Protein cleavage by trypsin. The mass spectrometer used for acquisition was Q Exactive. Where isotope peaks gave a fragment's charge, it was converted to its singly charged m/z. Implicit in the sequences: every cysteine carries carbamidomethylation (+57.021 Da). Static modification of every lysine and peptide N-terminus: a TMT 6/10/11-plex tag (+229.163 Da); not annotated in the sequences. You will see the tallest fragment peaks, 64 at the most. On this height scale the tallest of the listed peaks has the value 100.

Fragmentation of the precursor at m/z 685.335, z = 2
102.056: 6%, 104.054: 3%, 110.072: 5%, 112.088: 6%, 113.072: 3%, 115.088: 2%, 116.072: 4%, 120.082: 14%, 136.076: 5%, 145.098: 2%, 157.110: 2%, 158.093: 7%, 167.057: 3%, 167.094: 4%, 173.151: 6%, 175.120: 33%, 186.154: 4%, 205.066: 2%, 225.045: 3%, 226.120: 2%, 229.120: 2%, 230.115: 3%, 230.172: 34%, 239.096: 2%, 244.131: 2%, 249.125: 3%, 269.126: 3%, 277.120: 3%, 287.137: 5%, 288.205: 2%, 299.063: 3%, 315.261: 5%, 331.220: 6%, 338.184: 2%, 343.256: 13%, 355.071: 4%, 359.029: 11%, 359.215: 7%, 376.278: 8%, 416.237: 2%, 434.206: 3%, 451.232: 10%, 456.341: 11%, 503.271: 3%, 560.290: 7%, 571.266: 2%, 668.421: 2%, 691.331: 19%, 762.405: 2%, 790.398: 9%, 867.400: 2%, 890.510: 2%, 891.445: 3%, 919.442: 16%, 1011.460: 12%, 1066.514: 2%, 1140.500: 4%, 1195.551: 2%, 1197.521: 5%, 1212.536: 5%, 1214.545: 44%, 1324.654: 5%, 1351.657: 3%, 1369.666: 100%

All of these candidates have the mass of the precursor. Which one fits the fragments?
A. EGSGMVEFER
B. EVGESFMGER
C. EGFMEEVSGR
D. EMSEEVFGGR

A

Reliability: near certain, 99%
Peaks accounted for: {"102.056": "imm E", "104.054": "imm M", "112.088": "imm R-NH3", "120.082": "imm F", "157.110": "y1-H2O", "158.093": "y1-NH3", "175.120": "y1", "230.172": "intact tag", "287.137": "y2-NH3", "331.220": "a1", "359.215": "b1", "416.237": "b2", "434.206": "y7^2", "451.232": "y3", "503.271": "b3", "560.290": "b4", "691.331": "b5", "762.405": "a6", "790.398": "b6", "867.400": "y7", "891.445": "a7", "919.442": "b7", "1011.460": "y9", "1066.514": "b8", "1195.551": "b9", "1369.666": "precursor"}